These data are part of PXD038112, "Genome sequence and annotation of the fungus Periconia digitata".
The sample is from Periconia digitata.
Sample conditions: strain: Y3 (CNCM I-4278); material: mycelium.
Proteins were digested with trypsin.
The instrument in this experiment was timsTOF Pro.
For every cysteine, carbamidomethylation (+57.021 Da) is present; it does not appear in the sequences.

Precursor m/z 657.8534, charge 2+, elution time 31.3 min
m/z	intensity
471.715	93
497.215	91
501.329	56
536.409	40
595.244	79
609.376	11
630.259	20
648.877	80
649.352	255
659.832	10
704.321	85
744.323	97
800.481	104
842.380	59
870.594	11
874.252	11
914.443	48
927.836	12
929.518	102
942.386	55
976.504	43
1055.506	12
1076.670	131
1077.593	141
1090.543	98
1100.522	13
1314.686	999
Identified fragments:
800.481: y7
929.518: y8 +E
471.715: b8 2+
1055.506: b9 +I
497.215: b4-H2O
1314.686: parent
Peptide: THFEDLAQILK
Certainty: 99%
PTMs: none
Elemental formula: C60H95N15O18
Matched intensity: 51%
Bonds covered: 4 of 10
Species: Periconia digitata
Neutral mass: 1313.692 Da
Residues whose order the peaks leave open: T1-F3, D5-Q8, L10-K11